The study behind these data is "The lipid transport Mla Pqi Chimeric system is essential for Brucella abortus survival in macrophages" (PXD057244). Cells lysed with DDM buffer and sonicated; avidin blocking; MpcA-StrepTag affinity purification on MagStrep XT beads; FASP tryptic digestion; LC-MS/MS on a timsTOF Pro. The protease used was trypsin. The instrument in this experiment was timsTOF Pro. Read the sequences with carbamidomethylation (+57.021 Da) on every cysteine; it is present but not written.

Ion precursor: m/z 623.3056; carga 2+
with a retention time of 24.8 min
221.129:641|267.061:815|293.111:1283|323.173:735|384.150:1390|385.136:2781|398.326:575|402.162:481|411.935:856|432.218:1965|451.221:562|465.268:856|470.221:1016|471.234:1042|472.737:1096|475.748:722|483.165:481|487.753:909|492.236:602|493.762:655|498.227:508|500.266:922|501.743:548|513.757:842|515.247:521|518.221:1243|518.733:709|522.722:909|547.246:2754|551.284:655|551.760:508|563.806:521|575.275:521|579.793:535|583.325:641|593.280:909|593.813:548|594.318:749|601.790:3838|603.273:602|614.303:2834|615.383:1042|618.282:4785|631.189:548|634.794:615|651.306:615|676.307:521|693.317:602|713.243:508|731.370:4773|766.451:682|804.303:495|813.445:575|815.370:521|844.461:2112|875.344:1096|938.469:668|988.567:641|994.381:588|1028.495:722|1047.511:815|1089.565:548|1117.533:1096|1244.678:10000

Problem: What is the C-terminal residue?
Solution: Arginine (R).

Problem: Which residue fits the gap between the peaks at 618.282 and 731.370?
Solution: The observed gap, 113.088, agrees with the residue mass of leucine or isoleucine (L/I), 113.084.

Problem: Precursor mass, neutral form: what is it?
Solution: Take the m/z, subtract 1.00728, multiply what remains by 2, and you get 1244.597 Da.

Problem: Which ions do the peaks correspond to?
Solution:
ion	m/z
b4-H2O	384.150
b4-NH3	385.136
b4	402.162
y4	432.218
y9-H2O 2+	471.234
b5-NH3	498.227
b5	515.247
y5	547.246
precursor-H2O 2+	614.303
y6	618.282
y7	731.370
y8	844.461
b10-H2O	938.469
y10-H2O	1028.495
y11	1117.533

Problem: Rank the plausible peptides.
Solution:
  QASDIIADAAN(+0.98)R	probable

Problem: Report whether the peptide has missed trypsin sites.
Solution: None were missed.

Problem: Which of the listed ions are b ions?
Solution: b4 and b5.